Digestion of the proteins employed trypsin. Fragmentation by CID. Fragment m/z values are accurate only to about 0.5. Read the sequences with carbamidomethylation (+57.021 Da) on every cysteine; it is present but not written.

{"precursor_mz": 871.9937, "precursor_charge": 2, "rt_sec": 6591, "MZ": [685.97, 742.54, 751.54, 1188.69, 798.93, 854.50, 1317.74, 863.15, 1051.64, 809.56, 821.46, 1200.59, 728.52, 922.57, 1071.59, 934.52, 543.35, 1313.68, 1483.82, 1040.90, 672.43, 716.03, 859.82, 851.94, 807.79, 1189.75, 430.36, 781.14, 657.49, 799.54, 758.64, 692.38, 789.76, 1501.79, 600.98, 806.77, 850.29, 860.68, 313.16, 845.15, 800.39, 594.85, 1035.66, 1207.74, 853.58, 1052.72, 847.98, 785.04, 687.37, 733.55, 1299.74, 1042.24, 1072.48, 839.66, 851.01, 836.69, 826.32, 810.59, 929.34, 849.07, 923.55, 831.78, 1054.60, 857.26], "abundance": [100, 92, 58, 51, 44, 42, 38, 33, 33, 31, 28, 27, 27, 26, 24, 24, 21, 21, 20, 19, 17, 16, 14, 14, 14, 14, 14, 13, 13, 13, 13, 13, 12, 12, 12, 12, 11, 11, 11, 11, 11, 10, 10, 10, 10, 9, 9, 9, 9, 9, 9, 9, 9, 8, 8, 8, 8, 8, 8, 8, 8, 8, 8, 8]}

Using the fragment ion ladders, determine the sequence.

A neutral mass of 1741.973 Da follows from the precursor at m/z 871.9937 with charge 2+.

From the C-terminus, the y series, with water plus one proton (19.018) as its origin:
y? 430.36: +411.34 = a gap, not read here
y? 543.35: +112.99 = L/I
y? 672.43: +129.08 = E
y? 809.56: +137.13 = H
y? 922.57: +113.01 = L/I
y? 1051.64: +129.07 = E
y? 1188.69: +137.05 = H
y? 1317.74: +129.05 = E
y? 1501.79: +184.05 = perhaps A + L/I, or P + S (order unknown)
Subtracting the last y ion from MH+: 241.19 = perhaps K/Q + L/I (order unknown)

Take a proton (1.007) as the start and read the b series from the N-terminus:
b? 313.16: +312.15 = maybe R + R
b? 692.38: +379.22 = a gap, not read here
b? 821.46: +129.08 = E
b? 934.52: +113.06 = L/I
b? 1071.59: +137.07 = H
b? 1200.59: +129.00 = E
b? 1313.68: +113.09 = L/I
b? 1483.82: +170.14 = perhaps A + V, or G + L/I (order unknown)
Delta (MH+ - H2O - last b): 241.15 = perhaps K/Q + L/I (order unknown)

The complement of y 1501.79 lies 70.96 from b 313.16: A
The complement of y 1317.74 lies 113.09 from b 313.16: L/I

What the steps support is [241.19 Da]ALEHELHEL[170.14 Da][241.15 Da]; they leave the rest open. Leu and Ile weigh the same, so both are written L.

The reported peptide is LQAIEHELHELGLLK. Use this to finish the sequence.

- LQ: calculated 241.143, observed 241.19
- GL: calculated 170.106, observed 170.14
- LK: calculated 241.179, observed 241.15
The whole peptide comes to 1741.973 Da, against 1741.973 measured.

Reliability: very high
Annotated peaks: b3 at 313.16, y4 at 430.36, y5 at 543.35, y10^2 at 594.85, b10^2 at 600.98, b11^2 at 657.49, y6 at 672.43, b12^2 at 685.97, b6 at 692.38, y12^2 at 716.03, b13^2 or y13-H2O^2 at 742.54, y13^2 at 751.54, b14^2 at 798.93, y7 at 809.56, y7 isotope at 810.59, b7 at 821.46, precursor-H2O^2 at 863.15, y8 at 922.57, y8 isotope at 923.55, b8 at 934.52, y9 at 1051.64, y9 isotope at 1052.72, b9-NH3 at 1054.60, b9 at 1071.59, b9 isotope at 1072.48, y10 at 1188.69, y10 isotope at 1189.75, b10 at 1200.59, y11-H2O at 1299.74, b11 at 1313.68, y11 at 1317.74, b13 at 1483.82, y13 at 1501.79